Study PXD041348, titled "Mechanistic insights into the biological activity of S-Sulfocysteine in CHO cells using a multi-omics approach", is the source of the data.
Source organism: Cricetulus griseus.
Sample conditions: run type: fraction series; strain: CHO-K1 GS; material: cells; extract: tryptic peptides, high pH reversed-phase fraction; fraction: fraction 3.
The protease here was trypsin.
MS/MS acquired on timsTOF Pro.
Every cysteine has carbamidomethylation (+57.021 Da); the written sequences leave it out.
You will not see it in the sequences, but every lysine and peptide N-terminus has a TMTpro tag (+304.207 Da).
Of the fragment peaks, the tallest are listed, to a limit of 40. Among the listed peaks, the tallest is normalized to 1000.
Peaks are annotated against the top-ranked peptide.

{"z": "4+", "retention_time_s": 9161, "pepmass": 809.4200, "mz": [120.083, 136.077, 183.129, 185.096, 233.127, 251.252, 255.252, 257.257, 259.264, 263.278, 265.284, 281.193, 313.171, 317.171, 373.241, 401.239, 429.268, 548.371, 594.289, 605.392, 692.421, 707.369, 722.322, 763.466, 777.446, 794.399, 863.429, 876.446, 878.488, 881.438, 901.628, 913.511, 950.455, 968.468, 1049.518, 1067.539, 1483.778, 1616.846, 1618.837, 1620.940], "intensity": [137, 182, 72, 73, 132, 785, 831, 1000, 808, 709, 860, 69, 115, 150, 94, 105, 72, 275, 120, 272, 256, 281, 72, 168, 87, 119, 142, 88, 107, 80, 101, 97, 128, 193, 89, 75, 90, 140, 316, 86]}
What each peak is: y2 = 548.371, y3 = 605.392, y4 = 692.421, y5 = 763.466, y6 = 878.488, y11 = 1483.778, b2 = 594.289, b3 = 707.369, b4 = 794.399, b5 = 881.438, b6 = 968.468, b7 = 1067.539, b5-H2O = 863.429, b6-H2O = 950.455, b7-H2O = 1049.518, imm. Y = 136.077
Possible peptides:
- CELSSSVQTDINLPYLTMDASGPK (almost certain)
PTMs: only the fixed ones
Formula: C127[13C]14H230N30[15N]4O47S2
Theoretical neutral mass: 3233.6445 Da
Error: +2.0 ppm
Bonds covered: 12 of 23
Precursor neutral mass: 3233.651 Da